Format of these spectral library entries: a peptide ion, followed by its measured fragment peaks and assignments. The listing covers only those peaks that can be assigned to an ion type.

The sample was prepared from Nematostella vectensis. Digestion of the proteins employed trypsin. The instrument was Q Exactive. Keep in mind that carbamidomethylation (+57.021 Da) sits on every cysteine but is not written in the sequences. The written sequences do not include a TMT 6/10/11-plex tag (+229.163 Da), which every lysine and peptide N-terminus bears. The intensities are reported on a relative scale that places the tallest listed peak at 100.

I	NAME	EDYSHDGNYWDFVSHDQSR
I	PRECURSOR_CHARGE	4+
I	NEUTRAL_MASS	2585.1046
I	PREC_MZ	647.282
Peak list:
110.071|100.0 = immonium H
120.080|62.6 = immonium F
136.075|23.1 = immonium Y
159.091|30.7 = immonium W
172.071|3.4 = int. GN
175.118|10.6 = y1
197.102|3.9 = int. SH-CO
225.097|11.7 = int. SH
230.169|14.6 = cleaved tag
253.092|7.7 = int. HD
262.150|4.2 = y2
287.097|7.3 = int. DGN
302.112|5.1 = int. WD
340.123|4.6 = int. SHD
359.211|3.1 = b1
372.197|2.8 = y3-H2O
390.207|26.0 = y3
465.174|3.0 = int. YWD
468.181|2.8 = int. SHDQ
474.237|25.9 = b2
488.238|3.4 = y8++
505.234|26.7 = y4
637.300|12.8 = b3
642.292|19.0 = y5
696.336|6.9 = a4
706.320|8.0 = b4-H2O
711.312|4.1 = y6-H2O
724.331|26.1 = b4
729.324|67.8 = y6
797.320|4.4 = b11-H2O++
828.391|16.7 = y7
833.394|9.2 = a5
843.380|3.4 = b5-H2O
861.389|10.8 = b5
975.458|9.4 = y8
976.415|17.4 = b6
1033.437|13.0 = b7
1090.486|11.7 = y9
1119.484|10.9 = a8
1129.468|4.8 = b8-H2O
1147.479|42.1 = b8
1276.564|3.6 = y10
1282.547|16.8 = a9
1292.531|3.3 = b9-H2O
1310.541|26.8 = b9
1594.623|10.2 = b11-NH3
1611.645|33.5 = b11
//
P(correct): 0.99

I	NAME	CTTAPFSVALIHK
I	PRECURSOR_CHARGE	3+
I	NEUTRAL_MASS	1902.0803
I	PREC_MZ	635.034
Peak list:
110.071|29.5 = immonium H
120.080|4.1 = immonium F
187.107|2.7 = int. SV
217.133|7.1 = int. PF-CO
230.169|30.1 = cleaved tag
245.127|3.9 = int. PF
251.148|1.9 = int. IH
258.144|2.8 = int. SVA
314.148|24.3 = int. PFS-H2O
332.156|7.8 = int. PFS
370.254|3.1 = y4++
376.274|44.7 = y1
390.198|3.1 = b1
405.772|2.9 = y5++
491.245|2.7 = b2
495.322|2.0 = y2-H2O
513.332|100.0 = y2
574.284|2.9 = b3-H2O
592.293|9.2 = b3
626.416|30.1 = y3
645.320|11.2 = b4-H2O
663.330|76.5 = b4
739.499|11.6 = y4
760.383|11.3 = b5
810.536|11.0 = y5
879.455|3.5 = a6
907.451|15.2 = b6
909.607|1.8 = y6
966.487|4.9 = a7
976.471|32.4 = b7-H2O
994.482|25.5 = b7
996.632|2.6 = y7
1075.540|13.1 = b8-H2O
1093.547|6.2 = b8
1164.587|11.9 = b9
1277.671|4.1 = b10
//
P(correct): 0.99

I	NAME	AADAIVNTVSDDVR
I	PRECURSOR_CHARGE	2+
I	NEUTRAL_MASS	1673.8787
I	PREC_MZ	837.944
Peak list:
112.087|2.2 = immonium R-NH3
158.092|4.9 = y1-NH3
175.118|23.9 = y1
230.169|39.3 = cleaved tag
257.160|6.9 = y2-NH3
273.211|9.2 = a1
274.186|100.0 = y2
301.206|15.3 = b1
318.092|2.6 = int. SDD
372.186|2.0 = y3-NH3
372.242|8.4 = b2
389.212|14.4 = y3
417.161|1.8 = int. VSDD
487.269|37.7 = b3
530.311|2.0 = a4
558.306|20.8 = b4
591.267|2.6 = y5
643.393|4.8 = a5
671.389|27.7 = b5
690.337|1.9 = y6
770.456|17.1 = b6
791.382|2.4 = y7
884.498|7.2 = b7
888.402|2.4 = y8-NH3
905.430|5.5 = y8
967.533|4.1 = b8-H2O
985.552|5.3 = b8
1004.496|9.1 = y9
1066.603|1.9 = b9-H2O
1084.611|2.8 = b9
1117.579|5.2 = y10
1188.615|23.7 = y11
1286.675|3.1 = b11
1303.645|4.9 = y12
1374.678|7.0 = y13
1383.685|1.8 = b12-H2O
1384.667|2.2 = b12-NH3
1401.698|12.8 = b12
//
P(correct): 0.99